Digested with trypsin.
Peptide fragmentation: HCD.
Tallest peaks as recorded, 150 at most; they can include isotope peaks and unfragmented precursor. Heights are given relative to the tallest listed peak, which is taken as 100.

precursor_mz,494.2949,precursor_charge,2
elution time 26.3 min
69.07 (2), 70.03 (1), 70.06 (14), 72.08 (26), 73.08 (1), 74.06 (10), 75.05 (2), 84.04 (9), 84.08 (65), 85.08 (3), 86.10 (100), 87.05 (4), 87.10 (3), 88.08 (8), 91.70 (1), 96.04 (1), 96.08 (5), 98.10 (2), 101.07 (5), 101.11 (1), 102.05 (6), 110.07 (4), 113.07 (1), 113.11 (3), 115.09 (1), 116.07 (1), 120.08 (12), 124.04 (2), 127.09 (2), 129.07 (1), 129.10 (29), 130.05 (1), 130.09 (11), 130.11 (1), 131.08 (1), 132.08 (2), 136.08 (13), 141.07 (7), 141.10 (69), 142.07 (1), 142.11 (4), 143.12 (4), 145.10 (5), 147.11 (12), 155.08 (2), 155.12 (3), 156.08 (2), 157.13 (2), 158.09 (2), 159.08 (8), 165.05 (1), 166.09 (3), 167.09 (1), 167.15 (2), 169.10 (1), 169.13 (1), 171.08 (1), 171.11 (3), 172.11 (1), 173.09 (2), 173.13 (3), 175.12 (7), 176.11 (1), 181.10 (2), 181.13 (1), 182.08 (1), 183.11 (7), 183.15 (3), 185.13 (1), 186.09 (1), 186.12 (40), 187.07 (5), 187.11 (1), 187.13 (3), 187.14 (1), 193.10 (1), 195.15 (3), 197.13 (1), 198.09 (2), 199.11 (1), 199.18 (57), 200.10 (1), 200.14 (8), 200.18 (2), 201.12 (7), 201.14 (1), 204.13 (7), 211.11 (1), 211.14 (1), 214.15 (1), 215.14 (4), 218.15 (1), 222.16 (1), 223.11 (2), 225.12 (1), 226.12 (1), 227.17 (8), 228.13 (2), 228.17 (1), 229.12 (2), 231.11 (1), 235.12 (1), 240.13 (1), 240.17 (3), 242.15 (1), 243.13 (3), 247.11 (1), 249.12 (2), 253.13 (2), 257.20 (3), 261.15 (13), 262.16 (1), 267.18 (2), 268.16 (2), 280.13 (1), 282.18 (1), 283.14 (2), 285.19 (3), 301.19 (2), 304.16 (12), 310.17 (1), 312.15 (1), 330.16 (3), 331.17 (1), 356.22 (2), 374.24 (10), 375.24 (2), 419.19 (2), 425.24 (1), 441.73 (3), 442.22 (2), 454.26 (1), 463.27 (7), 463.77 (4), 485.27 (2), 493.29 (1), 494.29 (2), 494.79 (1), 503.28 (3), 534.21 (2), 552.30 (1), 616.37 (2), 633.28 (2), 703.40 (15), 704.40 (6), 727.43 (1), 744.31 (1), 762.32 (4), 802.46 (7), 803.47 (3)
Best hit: (+57.02)-KVSLELGGK (likely); K(+57.02)VSLELGGK (long shot)
The site of the modification is ambiguous.
Matched peaks (best match):
  72.08 immonium V
  73.08 immonium V 13C
  84.04 immonium E-H2O
  84.08 immonium K-NH3
  85.08 immonium K-NH3 13C
  86.10 immonium L/I
  87.10 immonium L/I 13C
  101.11 immonium K
  102.05 immonium E
  129.10 y1-H2O
  130.09 y1-NH3
  130.11 y1-H2O 13C
  147.11 y1
  186.12 b1
  187.11 y2-NH3
  187.13 b1 13C
  204.13 y2
  228.13 internal LGG
  257.20 a2
  261.15 y3
  262.16 y3 13C
  267.18 b2-H2O
  268.16 b2-NH3
  285.19 b2
  312.15 internal SLE-H2O
  330.16 internal SLE
  331.17 internal SLE 13C
  374.24 y4
  375.24 y4 13C
  485.27 y5-H2O
  494.29 precursor²⁺
  494.79 precursor²⁺ 13C
  503.28 y5
  616.37 y6
  703.40 y7
  704.40 y7 13C
  727.43 b6
  802.46 y8
  803.47 y8 13C